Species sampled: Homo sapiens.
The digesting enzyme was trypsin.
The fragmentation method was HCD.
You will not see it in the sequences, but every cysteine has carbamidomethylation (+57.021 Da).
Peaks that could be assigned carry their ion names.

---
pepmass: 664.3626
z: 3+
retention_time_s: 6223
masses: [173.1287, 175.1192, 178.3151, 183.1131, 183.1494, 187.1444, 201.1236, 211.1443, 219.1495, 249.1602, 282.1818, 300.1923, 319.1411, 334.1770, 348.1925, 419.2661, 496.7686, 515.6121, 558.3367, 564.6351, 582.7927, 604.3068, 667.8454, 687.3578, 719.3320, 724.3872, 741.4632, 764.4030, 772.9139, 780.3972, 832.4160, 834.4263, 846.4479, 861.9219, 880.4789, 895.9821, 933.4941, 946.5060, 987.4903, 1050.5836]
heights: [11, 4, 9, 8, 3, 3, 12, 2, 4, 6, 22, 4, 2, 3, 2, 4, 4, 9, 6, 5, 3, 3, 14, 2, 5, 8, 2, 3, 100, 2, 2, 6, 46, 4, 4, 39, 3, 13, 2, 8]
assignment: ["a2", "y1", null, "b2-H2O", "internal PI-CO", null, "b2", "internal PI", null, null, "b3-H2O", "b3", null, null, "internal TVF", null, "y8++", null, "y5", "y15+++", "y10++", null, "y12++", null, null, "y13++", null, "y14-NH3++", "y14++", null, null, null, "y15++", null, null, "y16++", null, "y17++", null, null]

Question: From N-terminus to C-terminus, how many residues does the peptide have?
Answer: Length: 18 residues.

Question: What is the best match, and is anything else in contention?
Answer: VTVFPIGIGDRYDAAQLR
Assignment confidence: near certain